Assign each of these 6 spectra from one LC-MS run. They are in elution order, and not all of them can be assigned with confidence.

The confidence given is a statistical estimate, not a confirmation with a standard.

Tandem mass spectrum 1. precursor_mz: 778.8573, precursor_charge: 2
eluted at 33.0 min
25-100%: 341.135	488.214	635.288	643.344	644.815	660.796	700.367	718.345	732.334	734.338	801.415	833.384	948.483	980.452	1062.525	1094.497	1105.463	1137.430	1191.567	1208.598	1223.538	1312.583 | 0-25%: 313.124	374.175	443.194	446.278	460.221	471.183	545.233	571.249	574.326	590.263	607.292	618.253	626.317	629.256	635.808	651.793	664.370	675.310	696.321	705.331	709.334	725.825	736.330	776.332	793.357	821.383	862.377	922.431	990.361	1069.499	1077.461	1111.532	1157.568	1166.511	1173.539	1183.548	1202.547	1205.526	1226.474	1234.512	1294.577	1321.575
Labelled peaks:
- 374.175: b3
- 460.221: a4
- 471.183: b4-NH3
- 488.214: b4
- 574.326: y5
- 607.292: a5
- 618.253: b5-NH3
- 635.288: b5
- 696.321: y12-H2O^2+
- 705.331: y12^2+
- 734.338: y6
- 736.330: b6
- 821.383: y7
- 922.431: y8
- 1069.499: y9
- 1166.511: y10-NH3
- 1183.548: y10
- 1226.474: b10
- 1294.577: y11-H2O
- 1312.583: y11
- 1321.575: b11-H2O
Candidate: FPENFTSC[Carbamidomethyl]QDLAK
How sure: 75%

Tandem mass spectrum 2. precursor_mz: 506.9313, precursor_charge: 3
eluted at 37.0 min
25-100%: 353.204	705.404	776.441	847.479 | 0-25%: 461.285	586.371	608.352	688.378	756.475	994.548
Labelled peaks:
- 353.204: y5^2+
- 461.285: y3
- 608.352: y4
- 688.378: y5-NH3
- 705.404: y5
- 776.441: y6
- 847.479: y7
- 994.548: y8
Candidate: FFETFAAPFTK[Carbamidomethyl]R
How sure: 70%

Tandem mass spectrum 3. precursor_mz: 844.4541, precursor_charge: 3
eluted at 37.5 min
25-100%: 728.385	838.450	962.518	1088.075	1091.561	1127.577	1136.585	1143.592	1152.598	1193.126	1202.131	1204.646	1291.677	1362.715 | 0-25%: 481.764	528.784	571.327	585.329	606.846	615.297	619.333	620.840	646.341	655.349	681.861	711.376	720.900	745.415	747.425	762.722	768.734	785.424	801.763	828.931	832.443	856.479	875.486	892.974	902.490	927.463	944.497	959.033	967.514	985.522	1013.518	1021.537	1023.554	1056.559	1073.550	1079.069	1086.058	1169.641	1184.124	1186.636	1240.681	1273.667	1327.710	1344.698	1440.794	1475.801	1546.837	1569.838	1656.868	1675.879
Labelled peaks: no ion series assigned
Candidate: no confident match

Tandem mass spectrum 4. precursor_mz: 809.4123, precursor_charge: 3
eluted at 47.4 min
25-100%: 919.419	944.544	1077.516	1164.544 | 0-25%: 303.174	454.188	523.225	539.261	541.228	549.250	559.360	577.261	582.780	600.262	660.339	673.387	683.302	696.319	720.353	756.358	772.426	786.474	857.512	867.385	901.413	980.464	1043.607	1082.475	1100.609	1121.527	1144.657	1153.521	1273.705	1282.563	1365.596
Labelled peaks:
- 454.188: b5-NH3
- 577.261: b10^2+
- 600.262: b6
- 673.387: y6
- 683.302: b12-H2O^2+
- 756.358: b7
- 786.474: y7
- 857.512: y8
- 901.413: b8-H2O
- 919.419: b8
- 944.544: y9
- 1043.607: y10
- 1082.475: b9
- 1144.657: y11
- 1153.521: b10
- 1273.705: y12
- 1282.563: b11
- 1365.596: b12-H2O
Candidate: SPSQAEK[Formyl]YYAETVSALNEVLAK
How sure: 30%
Alternative assignments: [Formyl]-SPSQAEKYYAETVSALNEVLAK (25%); S[Formyl]PSQAEKYYAETVSALNEVLAK (15%); SPS[Formyl]QAEKYYAETVSALNEVLAK (15%)

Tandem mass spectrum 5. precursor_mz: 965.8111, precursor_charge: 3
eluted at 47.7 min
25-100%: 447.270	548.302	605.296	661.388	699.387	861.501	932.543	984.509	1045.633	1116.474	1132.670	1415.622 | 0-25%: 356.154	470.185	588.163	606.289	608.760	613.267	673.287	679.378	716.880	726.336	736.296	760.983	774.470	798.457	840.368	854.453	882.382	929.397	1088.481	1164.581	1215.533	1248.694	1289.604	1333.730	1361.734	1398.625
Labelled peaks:
- 470.185: PEEN internal
- 548.302: y5
- 661.388: y6
- 726.336: b7-H2O
- 774.470: y7
- 840.368: b8-H2O
- 861.501: y8
- 932.543: y9
- 1045.633: y10
- 1088.481: a10
- 1116.474: b10
- 1132.670: y11
- 1215.533: b11
- 1333.730: y13
- 1415.622: b13
Candidate: LSTSPEENT[Formyl]EVEAFNSSLASLITSVNK
How sure: 10%
Alternative assignments: LS[Formyl]TSPEENTEVEAFNSSLASLITSVNK (10%); LSTS[Formyl]PEENTEVEAFNSSLASLITSVNK (10%); [Formyl]-LSTSPEENTEVEAFNSSLASLITSVNK (5%)

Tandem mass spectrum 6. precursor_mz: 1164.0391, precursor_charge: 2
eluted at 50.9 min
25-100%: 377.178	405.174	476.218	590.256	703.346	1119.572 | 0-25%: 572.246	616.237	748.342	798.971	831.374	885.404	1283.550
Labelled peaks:
- 377.178: a3
- 405.174: b3
- 476.218: b4
- 572.246: b5-H2O
- 590.256: b5
- 703.346: b6
Candidate: [Formyl]-VNYANISTNNYALDEVEEVAA
How sure: 40%

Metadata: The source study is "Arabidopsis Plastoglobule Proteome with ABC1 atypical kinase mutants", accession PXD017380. organism=Arabidopsis thaliana. Proteins were subjected to digestion with trypsin. Data were collected on Q Exactive.